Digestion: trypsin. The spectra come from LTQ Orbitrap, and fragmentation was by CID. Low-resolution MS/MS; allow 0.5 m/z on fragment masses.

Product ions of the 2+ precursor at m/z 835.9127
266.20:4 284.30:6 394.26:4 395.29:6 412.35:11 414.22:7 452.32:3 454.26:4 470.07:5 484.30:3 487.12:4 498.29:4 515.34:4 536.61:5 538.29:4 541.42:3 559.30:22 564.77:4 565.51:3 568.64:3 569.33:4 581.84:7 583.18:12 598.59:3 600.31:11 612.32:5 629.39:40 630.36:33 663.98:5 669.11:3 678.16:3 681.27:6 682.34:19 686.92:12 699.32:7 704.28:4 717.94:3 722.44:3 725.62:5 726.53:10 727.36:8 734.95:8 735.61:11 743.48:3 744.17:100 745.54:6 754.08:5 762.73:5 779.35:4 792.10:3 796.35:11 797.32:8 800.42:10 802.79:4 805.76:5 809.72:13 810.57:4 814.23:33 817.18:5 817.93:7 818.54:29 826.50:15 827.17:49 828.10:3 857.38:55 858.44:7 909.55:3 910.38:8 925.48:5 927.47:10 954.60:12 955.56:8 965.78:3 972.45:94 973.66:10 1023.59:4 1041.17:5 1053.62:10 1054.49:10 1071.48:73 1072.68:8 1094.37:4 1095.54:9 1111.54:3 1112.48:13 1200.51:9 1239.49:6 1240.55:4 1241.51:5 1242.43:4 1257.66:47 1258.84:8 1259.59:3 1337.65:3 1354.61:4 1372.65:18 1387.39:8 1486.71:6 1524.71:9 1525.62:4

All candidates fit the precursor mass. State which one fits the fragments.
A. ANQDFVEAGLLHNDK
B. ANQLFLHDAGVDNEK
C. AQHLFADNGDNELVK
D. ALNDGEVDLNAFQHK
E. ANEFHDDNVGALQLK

D, i.e. ALNDGEVDLNAFQHK. Per candidate, the matched b and y ions number 8 for A, 7 for B, 4 for C, 28 for D and 7 for E.

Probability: 0.99
Labelled peaks: 744.17 [y6 or y13++], 972.45 [y8], 1071.48 [y9], 857.38 [y7], 827.17 [parent-H2O++], 1257.66 [y11], 629.39 [y11++], 814.23 [b8], 559.30 [y4], 682.34 [b7-NH3], 1372.65 [y12], 1112.48 [b11], 954.60 [y8-H2O], 686.92 [y12++], 583.18 [b6-NH3], 412.35 [y3], 796.35 [b8-H2O], 600.31 [b6], 1053.62 [y9-H2O], 800.42 [y14++], 927.47 [b9], 1524.71 [b14], 1200.51 [y10], 1095.54 [b11-NH3], 1258.84 [y11 isotope], 1387.39 [b13], 955.56 [y8-H2O isotope], 910.38 [b9-NH3], 734.95 [y13-H2O++], 414.22 [b4], 858.44 [y7 isotope], 699.32 [b7], 681.27 [b7-H2O], 284.30 [y2], 1486.71 [y13], 612.32 [y5-H2O], 1241.51 [b12-H2O], 1525.62 [b14 isotope], 266.20 [y2-H2O], 1023.59 [b10-H2O], 454.26 [b5-NH3], 394.26 [y3-H2O], 1094.37 [b11-H2O], 1354.61 [y12-H2O], 909.55 [b9-H2O]